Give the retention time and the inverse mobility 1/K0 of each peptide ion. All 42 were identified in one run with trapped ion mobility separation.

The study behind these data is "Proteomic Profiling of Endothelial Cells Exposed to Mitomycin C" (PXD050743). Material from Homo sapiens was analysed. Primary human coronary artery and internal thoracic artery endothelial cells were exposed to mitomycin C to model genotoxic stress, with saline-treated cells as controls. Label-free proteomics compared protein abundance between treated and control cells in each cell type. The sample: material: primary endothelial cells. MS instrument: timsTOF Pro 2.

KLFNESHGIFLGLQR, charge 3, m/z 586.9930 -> 1/K0 0.866, RT 35.2 min
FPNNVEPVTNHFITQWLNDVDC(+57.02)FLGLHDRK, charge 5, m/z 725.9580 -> 1/K0 0.907, RT 63.0 min
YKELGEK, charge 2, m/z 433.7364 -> 1/K0 0.802, RT 8.0 min
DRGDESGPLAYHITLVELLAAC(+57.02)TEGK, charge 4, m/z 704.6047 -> 1/K0 0.969, RT 59.1 min
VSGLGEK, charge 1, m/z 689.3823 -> 1/K0 1.010, RT 11.4 min
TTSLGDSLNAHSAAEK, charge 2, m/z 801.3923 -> 1/K0 1.087, RT 12.8 min
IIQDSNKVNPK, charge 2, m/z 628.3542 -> 1/K0 0.987, RT 7.6 min
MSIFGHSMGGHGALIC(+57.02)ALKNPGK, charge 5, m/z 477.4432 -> 1/K0 0.855, RT 35.0 min
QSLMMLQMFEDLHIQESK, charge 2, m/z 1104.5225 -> 1/K0 1.316, RT 59.3 min
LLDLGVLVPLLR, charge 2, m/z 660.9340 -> 1/K0 1.023, RT 63.4 min
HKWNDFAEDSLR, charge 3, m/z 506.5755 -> 1/K0 0.809, RT 20.6 min
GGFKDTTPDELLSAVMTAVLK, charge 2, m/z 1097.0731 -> 1/K0 1.266, RT 63.7 min
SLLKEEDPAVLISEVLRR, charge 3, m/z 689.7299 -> 1/K0 0.978, RT 56.8 min
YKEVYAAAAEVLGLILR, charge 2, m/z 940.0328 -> 1/K0 1.162, RT 62.8 min
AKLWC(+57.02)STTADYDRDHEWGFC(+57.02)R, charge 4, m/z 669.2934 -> 1/K0 0.908, RT 28.8 min
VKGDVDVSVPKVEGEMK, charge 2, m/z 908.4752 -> 1/K0 1.158, RT 21.6 min
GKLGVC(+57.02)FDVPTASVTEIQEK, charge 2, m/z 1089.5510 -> 1/K0 1.242, RT 41.5 min
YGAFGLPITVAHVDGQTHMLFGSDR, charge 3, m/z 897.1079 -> 1/K0 1.104, RT 53.3 min
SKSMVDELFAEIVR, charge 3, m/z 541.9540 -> 1/K0 0.825, RT 58.2 min
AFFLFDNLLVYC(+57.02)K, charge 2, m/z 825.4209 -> 1/K0 1.108, RT 62.2 min
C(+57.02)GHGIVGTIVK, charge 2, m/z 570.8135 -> 1/K0 0.913, RT 17.2 min
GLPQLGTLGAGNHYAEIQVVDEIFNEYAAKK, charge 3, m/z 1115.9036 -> 1/K0 1.288, RT 59.9 min
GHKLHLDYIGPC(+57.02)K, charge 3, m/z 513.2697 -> 1/K0 0.779, RT 14.7 min
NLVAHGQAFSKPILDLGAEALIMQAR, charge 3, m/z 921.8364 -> 1/K0 1.190, RT 54.8 min
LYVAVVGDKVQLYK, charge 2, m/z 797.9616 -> 1/K0 1.137, RT 38.7 min
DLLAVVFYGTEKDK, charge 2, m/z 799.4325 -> 1/K0 1.139, RT 53.3 min
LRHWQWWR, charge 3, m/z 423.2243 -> 1/K0 0.763, RT 24.6 min
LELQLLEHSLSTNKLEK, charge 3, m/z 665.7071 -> 1/K0 0.957, RT 40.7 min
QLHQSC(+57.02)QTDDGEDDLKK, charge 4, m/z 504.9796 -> 1/K0 0.825, RT 7.3 min
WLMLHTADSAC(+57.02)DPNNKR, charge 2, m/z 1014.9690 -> 1/K0 1.219, RT 22.3 min
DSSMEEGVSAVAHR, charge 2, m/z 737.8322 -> 1/K0 1.036, RT 16.2 min
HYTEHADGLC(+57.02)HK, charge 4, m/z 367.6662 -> 1/K0 0.693, RT 6.3 min
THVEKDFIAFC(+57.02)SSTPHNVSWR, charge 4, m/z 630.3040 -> 1/K0 0.922, RT 30.3 min
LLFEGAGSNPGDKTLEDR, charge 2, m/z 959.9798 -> 1/K0 1.264, RT 26.8 min
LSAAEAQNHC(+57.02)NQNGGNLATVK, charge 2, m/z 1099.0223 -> 1/K0 1.267, RT 11.9 min
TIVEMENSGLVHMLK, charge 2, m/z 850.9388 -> 1/K0 1.125, RT 40.7 min
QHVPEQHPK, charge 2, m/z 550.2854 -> 1/K0 0.857, RT 5.2 min
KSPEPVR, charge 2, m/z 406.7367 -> 1/K0 0.755, RT 5.7 min
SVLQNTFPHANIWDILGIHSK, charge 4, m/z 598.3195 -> 1/K0 0.882, RT 58.4 min
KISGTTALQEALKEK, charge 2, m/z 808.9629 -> 1/K0 1.138, RT 21.2 min
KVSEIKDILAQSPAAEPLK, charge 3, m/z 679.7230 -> 1/K0 0.886, RT 34.5 min
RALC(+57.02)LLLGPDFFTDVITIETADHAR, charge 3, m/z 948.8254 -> 1/K0 1.137, RT 61.8 min